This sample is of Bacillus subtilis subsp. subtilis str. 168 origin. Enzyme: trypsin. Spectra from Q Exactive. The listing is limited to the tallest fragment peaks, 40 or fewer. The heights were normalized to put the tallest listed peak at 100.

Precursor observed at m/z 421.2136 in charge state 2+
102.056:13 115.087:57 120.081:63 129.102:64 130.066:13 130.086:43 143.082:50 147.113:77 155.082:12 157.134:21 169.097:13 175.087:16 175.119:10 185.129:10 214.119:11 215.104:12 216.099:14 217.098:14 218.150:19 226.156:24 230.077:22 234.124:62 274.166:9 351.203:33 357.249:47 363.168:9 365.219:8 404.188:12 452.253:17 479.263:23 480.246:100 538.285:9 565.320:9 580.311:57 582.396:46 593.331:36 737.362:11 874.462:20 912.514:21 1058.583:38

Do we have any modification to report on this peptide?
Negative.

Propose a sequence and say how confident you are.
1. NFTNFAK: very strong

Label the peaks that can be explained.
{"147.113": "y_1+", "129.102": "y_1-H2O+", "120.081": "immonium F", "234.124": "a_2+", "580.311": "y_5+", "130.086": "y_1-NH3+", "479.263": "y_4+", "218.150": "y_2+", "363.168": "b_3+", "365.219": "y_3+"}

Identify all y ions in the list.
y1, y2, y3, y4 and y5.

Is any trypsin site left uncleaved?
Zero.

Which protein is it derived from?
Iron-sulfur cluster assembly protein SufD (sufD, O32165), residues 55 to 61.